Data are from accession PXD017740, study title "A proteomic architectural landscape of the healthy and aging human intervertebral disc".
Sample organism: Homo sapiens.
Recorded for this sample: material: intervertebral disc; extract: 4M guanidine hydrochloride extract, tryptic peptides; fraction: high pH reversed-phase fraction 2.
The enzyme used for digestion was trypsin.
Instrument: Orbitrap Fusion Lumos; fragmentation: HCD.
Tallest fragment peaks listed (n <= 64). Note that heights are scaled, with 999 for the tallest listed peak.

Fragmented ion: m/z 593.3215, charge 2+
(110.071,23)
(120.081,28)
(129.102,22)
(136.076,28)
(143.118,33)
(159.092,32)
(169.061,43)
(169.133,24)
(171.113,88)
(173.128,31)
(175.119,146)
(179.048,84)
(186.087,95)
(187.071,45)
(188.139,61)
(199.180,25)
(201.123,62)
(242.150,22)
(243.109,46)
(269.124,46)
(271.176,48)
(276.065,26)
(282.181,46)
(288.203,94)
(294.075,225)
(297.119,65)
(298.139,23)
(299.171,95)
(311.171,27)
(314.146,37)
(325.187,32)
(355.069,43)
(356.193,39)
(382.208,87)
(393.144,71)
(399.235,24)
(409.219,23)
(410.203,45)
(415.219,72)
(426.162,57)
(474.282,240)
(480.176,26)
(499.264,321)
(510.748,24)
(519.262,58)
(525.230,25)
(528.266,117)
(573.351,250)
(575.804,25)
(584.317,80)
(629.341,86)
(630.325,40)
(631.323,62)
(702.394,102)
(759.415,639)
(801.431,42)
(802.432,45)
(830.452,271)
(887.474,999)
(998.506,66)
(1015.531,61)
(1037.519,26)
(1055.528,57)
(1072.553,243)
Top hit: LGQGAGEVWLR (prob. 99%)
Mods: none
Matched intensity: 72%
What each peak is:
y1: 175.119
y2: 288.203
y3: 474.282
y4: 573.351
y5: 702.394
y6: 759.415
y7: 830.452
y8: 887.474
y9: 1015.531
y10: 1072.553
b2: 171.113
b3: 299.171
b4: 356.193
y9-NH3: 998.506
y9-H2O++: 499.264
y10-NH3: 1055.528
y10-NH3++: 528.266
b5-H2O: 409.219
b5-NH3: 410.203
a2: 143.118
a3: 271.176
p-H2O++: 584.317
int GE-H2O: 169.061
int GQ: 186.087
int GE: 187.071
int GQG: 243.109
int GQGA: 314.146
imm(W): 159.092